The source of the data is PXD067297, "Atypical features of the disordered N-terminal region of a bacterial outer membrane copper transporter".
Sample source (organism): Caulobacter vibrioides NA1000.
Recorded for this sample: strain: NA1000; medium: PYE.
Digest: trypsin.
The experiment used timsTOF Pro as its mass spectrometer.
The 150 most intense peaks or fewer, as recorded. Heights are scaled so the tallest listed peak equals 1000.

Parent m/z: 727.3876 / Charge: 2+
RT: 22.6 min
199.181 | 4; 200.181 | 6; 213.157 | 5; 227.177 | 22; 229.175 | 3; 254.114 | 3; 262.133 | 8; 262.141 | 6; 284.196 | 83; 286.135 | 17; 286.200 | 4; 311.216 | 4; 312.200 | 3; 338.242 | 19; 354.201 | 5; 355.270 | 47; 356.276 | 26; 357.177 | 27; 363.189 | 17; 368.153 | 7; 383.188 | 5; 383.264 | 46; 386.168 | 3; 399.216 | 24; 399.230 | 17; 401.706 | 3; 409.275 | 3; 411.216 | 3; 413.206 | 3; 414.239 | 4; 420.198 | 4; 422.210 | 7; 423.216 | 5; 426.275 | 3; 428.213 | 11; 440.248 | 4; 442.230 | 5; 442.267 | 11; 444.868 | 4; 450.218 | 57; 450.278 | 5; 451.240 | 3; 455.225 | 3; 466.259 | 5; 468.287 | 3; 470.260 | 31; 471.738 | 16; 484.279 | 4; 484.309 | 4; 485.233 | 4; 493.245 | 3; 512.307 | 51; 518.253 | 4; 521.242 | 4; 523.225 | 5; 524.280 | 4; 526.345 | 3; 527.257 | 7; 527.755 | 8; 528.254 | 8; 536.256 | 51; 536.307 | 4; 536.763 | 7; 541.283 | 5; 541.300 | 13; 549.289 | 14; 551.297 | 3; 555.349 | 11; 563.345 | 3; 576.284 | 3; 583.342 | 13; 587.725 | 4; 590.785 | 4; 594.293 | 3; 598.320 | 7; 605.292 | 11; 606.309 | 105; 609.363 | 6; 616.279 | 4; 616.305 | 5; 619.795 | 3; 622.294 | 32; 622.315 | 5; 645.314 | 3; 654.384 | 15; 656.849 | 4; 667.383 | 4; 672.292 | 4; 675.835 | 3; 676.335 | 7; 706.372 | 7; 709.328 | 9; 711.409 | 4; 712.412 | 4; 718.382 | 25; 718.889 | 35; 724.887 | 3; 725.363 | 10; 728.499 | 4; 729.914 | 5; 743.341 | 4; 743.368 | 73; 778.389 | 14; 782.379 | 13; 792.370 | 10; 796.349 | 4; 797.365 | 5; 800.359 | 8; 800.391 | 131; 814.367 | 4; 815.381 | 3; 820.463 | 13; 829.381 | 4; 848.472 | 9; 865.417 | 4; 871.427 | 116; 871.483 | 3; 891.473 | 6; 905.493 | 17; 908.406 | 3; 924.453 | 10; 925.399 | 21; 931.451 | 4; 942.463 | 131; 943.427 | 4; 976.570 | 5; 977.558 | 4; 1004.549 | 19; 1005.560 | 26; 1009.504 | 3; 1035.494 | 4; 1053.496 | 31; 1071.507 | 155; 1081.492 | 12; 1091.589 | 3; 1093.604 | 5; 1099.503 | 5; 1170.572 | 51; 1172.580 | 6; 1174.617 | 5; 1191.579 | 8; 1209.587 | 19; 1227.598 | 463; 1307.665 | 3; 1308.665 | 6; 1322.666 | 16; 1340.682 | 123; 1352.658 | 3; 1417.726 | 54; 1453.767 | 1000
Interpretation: LIGVEAAGHGVSTDK
Reliability: high
Elemental formula: C62H104N18O22; Theoretical neutral mass: 1452.7573 Da; Error: +2.3 ppm; Cleavages seen: 14 of 14; Protein: Tryptophan synthase beta chain (trpB, P12290); Species: Caulobacter vibrioides; Precursor neutral mass: 1452.761 Da
Assignments:
262.141	y2
363.189	y3
450.218	y4
549.289	y5
606.309	y6
743.368	y7
800.391	y8
871.427	y9
942.463	y10
471.738	y10²⁺
1071.507	y11
536.256	y11²⁺
1170.572	y12
1227.598	y13
1340.682	y14
227.177	b2
284.196	b3
383.264	b4
512.307	b5
583.342	b6
654.384	b7
711.409	b8
848.472	b9
905.493	b10
1004.549	b11
1091.589	b12
1307.665	b14
725.363	y7-H2O
782.379	y8-H2O
924.453	y10-H2O
1053.496	y11-H2O
527.257	y11-H2O²⁺
1209.587	y13-H2O
605.292	y13-H2O²⁺
1322.666	y14-H2O
1174.617	b13-H2O
199.181	a2
355.270	a4
484.309	a5
555.349	a6
820.463	a9
718.382	precursor-H2O²⁺
1453.767	precursor
357.177	int GVEA
527.755	y11-H2O²⁺ 13C
528.254	y11-H2O²⁺ 13C2
718.889	precursor-H2O²⁺ 13C